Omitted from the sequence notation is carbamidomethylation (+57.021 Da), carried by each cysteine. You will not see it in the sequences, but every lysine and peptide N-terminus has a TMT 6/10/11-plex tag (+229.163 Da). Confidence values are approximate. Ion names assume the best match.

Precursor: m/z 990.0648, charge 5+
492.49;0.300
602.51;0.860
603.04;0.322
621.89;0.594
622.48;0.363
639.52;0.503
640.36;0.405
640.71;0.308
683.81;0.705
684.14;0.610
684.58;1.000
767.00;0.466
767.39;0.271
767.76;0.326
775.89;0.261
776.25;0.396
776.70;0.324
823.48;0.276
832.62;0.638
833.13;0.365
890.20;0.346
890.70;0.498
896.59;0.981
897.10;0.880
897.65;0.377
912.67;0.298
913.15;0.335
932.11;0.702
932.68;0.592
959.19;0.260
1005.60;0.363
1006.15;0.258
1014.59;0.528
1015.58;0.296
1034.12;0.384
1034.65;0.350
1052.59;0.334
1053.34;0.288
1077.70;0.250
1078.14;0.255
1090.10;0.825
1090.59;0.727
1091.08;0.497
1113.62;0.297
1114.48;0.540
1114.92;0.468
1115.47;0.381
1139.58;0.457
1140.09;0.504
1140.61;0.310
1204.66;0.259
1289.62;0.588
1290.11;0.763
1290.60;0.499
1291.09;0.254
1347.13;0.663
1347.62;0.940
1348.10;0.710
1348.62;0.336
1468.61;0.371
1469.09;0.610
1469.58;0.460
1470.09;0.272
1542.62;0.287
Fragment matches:
492.49: y4
639.52: y5 +F
767.39: y6 +Q
1014.59: y8 +CS
1113.62: y9 +V
1139.58: y20++
1289.62: y23++ +GNE
1347.13: y24++ +D
1469.09: y26++ +GW
1542.62: y27++ +M(ox)
602.51: b7++
684.14: b8++ +Y
775.89: b10++ +PS
832.62: b11++ +L
896.59: b12++ +Q
932.11: b13++ +A
1005.60: b14++ +M(ox)
1034.12: b15++ +G
823.48: b11-H2O++
1015.58: y8 M+1
Peptide candidates:
  KGELSDDYPSLQAM(ox)GWDGNEVGSFHVHSGAWVCSQFPGYR via the M+1 peak, probability 40%
  KGELSDDYPSLQAM(ox)GWDGN(deam)EVGSFHVHSGAWVCSQFPGYR, probability 20%
  KGELSDDYPSLQAM(ox)GWDGNEVGSFHVHSGAWVCSQ(deam)FPGYR, probability 10%
  KGELSDDYPSLQ(deam)AM(ox)GWDGNEVGSFHVHSGAWVCSQFPGYR, probability 5%
  none of these, probability 25%

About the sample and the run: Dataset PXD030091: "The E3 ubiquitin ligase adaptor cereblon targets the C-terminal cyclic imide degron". Species listed for the study: Homo sapiens and Bos taurus. Sample conditions: material: eye lens; extract: tryptic peptides, high-pH reversed-phase fraction; fraction: 4. Proteolytic enzyme: trypsin. Acquired on Orbitrap Fusion Lumos with CID. Fragments were measured at unit resolution, so match them within 0.5 m/z.